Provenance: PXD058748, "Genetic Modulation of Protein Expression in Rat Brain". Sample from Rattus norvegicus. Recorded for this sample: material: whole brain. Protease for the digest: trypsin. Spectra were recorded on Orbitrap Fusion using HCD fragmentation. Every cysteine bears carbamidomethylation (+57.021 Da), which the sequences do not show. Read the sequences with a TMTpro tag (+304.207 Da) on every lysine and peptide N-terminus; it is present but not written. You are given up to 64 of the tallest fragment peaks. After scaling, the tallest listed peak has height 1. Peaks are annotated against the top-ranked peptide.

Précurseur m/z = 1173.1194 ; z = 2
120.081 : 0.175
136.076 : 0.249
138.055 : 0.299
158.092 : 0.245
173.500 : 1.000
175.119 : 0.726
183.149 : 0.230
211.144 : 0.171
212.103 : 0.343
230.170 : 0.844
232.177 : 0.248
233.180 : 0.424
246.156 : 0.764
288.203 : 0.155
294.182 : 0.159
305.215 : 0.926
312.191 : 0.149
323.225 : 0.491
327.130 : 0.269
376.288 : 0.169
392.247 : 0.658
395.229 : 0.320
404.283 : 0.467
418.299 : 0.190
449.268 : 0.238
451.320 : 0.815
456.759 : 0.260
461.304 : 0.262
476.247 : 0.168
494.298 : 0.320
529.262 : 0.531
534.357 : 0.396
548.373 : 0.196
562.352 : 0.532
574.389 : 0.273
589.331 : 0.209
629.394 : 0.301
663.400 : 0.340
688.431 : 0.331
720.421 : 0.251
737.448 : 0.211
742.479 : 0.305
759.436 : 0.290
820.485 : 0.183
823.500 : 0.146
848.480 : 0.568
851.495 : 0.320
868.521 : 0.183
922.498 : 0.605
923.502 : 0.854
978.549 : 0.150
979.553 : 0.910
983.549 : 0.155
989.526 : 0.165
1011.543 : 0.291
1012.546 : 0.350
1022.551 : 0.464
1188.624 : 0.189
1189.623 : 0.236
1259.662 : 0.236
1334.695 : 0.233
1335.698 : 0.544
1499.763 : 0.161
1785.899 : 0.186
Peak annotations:
- y1 +R, 175.12
- y2 +A, 246.16
- y4 +TE, 476.25
- y5 +L, 589.33
- y7 +AV, 759.44
- y8 +Y, 922.50
- y12, 1334.70
- b1 +S, 392.25
- b2 +G, 449.27
- b3 +L, 562.35
- b4 +T, 663.40
- b5 +G, 720.42
- b6 +Q, 848.48
- b7 +Y, 1011.54
- y1-17, 158.09
- a3, 534.36
- a6, 820.49
- a7, 983.55
- immonium Y, 136.08
- tag ion, 305.22
- b7 M+1, 1012.55
Leading candidate: SGLTGQYPLSDYAVLTEAR [near certain]
PTMs: only the fixed ones; Calculated mass: 2344.2235 Da; Error: +0.3 ppm; Source protein: Alpha-mannosidase (Man2a2, A0A0G2JWG1); Position in protein: 542-560; Organism: Rattus norvegicus; Neutral mass: 2344.224 Da; Stretches of unproven order: P8-D11, A13-V14, T16-E17